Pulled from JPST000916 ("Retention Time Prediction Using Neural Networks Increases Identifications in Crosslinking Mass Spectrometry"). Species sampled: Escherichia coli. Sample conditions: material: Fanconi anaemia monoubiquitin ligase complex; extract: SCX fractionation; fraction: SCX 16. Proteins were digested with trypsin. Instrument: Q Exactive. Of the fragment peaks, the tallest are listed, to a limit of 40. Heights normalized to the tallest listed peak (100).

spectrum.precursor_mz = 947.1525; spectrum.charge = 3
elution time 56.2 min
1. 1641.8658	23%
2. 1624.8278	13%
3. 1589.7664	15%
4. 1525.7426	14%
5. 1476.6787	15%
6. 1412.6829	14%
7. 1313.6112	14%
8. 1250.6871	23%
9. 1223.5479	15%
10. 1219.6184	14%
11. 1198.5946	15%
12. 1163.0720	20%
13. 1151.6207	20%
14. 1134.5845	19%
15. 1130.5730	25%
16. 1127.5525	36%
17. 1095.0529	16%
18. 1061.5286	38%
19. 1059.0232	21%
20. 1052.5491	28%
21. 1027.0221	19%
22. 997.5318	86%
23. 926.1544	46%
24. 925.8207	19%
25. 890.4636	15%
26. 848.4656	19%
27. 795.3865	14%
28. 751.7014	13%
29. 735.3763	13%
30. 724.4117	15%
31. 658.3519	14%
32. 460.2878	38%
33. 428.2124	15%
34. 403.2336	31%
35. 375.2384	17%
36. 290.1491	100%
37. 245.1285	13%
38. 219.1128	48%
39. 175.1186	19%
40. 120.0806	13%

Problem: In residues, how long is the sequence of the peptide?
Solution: Residue count: 25.

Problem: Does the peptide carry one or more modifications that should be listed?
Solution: Yes. Present: oxidation on M20.

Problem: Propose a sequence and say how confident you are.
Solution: FAALIAHAQEVVLYDHPLEM(ox)DLTAR
Certainty: very high

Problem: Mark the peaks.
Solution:
290.1491: b3
997.5318: y9-CH4SO
219.1128: b2
926.1544: parent-CH4SO^3 13C
460.2878: y4
1061.5286: y9
403.2336: b4
1052.5491: b10
1641.8658: b15
1250.6871: b12
1151.6207: b11
1134.5845: b11-NH3
175.1186: y1
925.8207: parent-CH4SO^3
375.2384: a4
1476.6787: y12
428.2124: internal AQEV
724.4117: b7
1589.7664: y13
1198.5946: y10
1313.6112: y11
1412.6829: y12-CH4SO
658.3519: y6-CH4SO
795.3865: y13^2
1624.8278: b15-NH3
120.0806: immonium F

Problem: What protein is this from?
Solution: Protein FdhE (fdhE, Q8X8B9), residues 56 to 80.